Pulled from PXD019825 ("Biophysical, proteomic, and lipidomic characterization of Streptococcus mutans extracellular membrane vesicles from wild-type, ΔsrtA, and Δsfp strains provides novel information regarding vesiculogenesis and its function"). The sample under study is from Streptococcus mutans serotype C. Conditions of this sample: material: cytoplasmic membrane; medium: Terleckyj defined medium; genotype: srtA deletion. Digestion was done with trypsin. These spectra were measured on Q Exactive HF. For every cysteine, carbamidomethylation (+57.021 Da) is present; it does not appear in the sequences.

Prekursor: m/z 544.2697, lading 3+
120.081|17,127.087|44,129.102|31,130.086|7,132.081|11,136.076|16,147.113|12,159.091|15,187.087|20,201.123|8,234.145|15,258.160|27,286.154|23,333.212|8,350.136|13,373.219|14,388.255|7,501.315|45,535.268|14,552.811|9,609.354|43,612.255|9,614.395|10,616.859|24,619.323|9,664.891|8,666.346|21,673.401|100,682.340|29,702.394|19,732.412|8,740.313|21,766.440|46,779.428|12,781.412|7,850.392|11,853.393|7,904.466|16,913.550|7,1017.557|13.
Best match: LSDKYNEVFSDVSK (high)
Monoisotopic mass: 1629.7886 Da; Precursor error: -0.8 ppm; Matched intensity: 23%; Cleavages seen: 7 of 13; Species: Streptococcus mutans
Ions assigned:
| m/z | ion |
|---|---|
| 147.113 | y1 |
| 234.145 | y2 |
| 333.212 | y3 |
| 535.268 | y5 |
| 682.340 | y6 |
| 781.412 | y7 |
| 201.123 | b2 |
| 850.392 | b7 |
| 129.102 | y1-H2O |
| 130.086 | y1-NH3 |
| 120.081 | imm F |
| 136.076 | imm Y |